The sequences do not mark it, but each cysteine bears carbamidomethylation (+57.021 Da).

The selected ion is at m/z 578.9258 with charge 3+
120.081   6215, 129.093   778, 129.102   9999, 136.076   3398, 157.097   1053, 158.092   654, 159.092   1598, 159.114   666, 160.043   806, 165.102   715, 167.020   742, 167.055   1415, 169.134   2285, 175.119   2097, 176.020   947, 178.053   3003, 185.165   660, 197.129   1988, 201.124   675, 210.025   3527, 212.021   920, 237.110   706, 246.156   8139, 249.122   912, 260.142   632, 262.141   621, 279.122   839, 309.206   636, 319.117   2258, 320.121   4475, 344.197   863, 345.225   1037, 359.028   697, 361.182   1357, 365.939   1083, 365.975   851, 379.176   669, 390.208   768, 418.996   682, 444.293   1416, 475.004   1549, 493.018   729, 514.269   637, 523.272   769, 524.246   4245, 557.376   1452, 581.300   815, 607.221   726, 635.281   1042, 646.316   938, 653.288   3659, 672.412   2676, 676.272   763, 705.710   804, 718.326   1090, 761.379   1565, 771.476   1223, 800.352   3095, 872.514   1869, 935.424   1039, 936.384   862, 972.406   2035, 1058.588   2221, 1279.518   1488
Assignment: MKPVFCGN[Deamidated]FEYDAR 0.95
PTMs: deamidation on N8
Molecular formula: C77H111N19O23S2
Calculated monoisotopic mass: 1733.7542 Da
Backbone bonds with an ion: 9 of 13
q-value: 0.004
Neutral mass: 1733.756 Da
Residues the ladder does not order: M1-K2, P3-V4, F5-C6, G7-N8
Peak assignments: y2 (246.156) | imm F (120.081) | internal GN[Deamidated]F (320.121) | y4 (524.246) | y5 (653.288) | imm Y (136.076) | y6 (800.352) | y1 (175.119) | y8 (972.406) | y10 (1279.518) | y3 (361.182) | y5-H2O (635.281) | b8 (935.424) | internal PVF (344.197) | internal PVFCGN[Deamidated] (676.272) | y1-NH3 (158.092) | b2 (260.142)

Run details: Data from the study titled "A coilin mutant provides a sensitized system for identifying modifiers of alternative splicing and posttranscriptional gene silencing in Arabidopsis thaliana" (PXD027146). The sample comes from Arabidopsis thaliana. The sample: strain: Col-0; material: seedlings; time: 2 weeks old. Peptides were produced with trypsin as the protease. The instrument was Q Exactive, and the fragmentation method was HCD.